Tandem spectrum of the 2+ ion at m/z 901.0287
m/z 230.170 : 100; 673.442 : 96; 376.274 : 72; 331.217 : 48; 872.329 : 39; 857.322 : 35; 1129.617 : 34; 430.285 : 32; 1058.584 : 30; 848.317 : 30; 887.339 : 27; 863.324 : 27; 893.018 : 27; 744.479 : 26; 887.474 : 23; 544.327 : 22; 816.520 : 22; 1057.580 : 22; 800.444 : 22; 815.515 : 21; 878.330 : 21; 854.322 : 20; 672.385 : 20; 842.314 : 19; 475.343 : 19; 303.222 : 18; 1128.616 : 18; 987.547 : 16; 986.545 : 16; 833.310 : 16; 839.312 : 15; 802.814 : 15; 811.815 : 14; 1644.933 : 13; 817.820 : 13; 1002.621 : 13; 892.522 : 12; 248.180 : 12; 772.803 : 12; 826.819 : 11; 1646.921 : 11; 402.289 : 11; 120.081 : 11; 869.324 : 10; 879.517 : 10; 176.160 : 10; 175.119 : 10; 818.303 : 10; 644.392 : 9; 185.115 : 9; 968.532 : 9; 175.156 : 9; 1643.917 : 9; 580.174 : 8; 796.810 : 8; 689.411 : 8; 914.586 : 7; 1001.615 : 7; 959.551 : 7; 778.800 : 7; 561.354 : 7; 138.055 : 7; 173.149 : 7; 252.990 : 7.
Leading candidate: (+229.16)-TVNQQSVAAPTVK(+229.16), 99%
Modifications: a TMT 6/10/11-plex tag on the N-terminus and a TMT 6/10/11-plex tag on K13; Calculated monoisotopic mass: 1800.0511 Da; Mass error: -4.6 ppm; Share of listed intensity explained: 52%; Bonds covered: 11 of 12; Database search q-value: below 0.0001; Protein: Protein PRRC2C (Prrc2c, Q3TLH4); Protein positions: 1094-1106; Taxon: Mus musculus; Precursor neutral mass: 1800.043 Da; Stretches of unproven order: P10-T11
Fragment annotation:
* 230.170 = intact tag
* 303.222 = a1
* 331.217 = b1
* 376.274 = y1
* 402.289 = a2
* 430.285 = b2
* 475.343 = y2
* 544.327 = b3
* 644.392 = a4
* 672.385 = b4
* 673.442 = y4
* 744.479 = y5
* 800.444 = b5
* 815.515 = y6
* 816.520 = y6 isotope
* 887.474 = b6
* 892.522 = p-NH3²⁺
* 914.586 = y7
* 968.532 = b7-H2O
* 986.545 = b7
* 987.547 = b7 isotope
* 1001.615 = y8
* 1057.580 = b8
* 1128.616 = b9

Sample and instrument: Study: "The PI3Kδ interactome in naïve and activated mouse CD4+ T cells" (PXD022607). Sampled organism(s): Mus musculus. Enzymatic digestion was performed using trypsin. The instrument in this experiment was Q Exactive Plus; ions were fragmented by HCD.